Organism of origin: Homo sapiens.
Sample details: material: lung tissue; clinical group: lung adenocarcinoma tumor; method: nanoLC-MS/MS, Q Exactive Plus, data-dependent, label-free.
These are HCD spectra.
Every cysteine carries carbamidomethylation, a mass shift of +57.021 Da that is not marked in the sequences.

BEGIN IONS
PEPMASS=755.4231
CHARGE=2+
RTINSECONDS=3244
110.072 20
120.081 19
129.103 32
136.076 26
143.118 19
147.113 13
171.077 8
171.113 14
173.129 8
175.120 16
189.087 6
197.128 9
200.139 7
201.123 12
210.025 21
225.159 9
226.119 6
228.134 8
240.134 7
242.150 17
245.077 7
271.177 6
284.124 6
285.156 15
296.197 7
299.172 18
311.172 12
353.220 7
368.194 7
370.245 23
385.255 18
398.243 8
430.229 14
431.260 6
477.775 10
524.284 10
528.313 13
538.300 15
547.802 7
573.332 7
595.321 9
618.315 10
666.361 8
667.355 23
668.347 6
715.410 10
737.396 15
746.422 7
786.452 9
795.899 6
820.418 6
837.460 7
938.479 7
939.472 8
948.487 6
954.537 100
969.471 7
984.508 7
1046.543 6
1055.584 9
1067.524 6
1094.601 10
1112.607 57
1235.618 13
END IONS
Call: GIAGVGTPAAAAAAAAAAK (0.99)
Elemental formula: C65H112N20O21 | Precursor mass error: +0.4 ppm | Share of listed intensity explained: 54% | Protein: Elastin (ELN, P15502) | Position in protein: 294-312 | Species: Homo sapiens | Residues the ladder does not order: G1-I2, P8-A9
Fragment matches:
954.537 → y12
1112.607 → y14
129.103 → y1-H2O
370.245 → a5
143.118 → a2
299.172 → b4
242.150 → b3
285.156 → internal AGVG
538.300 → b7-H2O
171.113 → b2
147.113 → y1
311.172 → internal PAAA
201.123 → y2-NH3
715.410 → y9
477.775 → y12++
1094.601 → y14-H2O
1055.584 → y13
786.452 → y10
228.134 → internal AGV
398.243 → b5
547.802 → y14-H2O++
746.422 → parent-H2O++
573.332 → y7
240.134 → internal PAA
200.139 → y2-H2O
271.177 → y3-H2O
431.260 → y5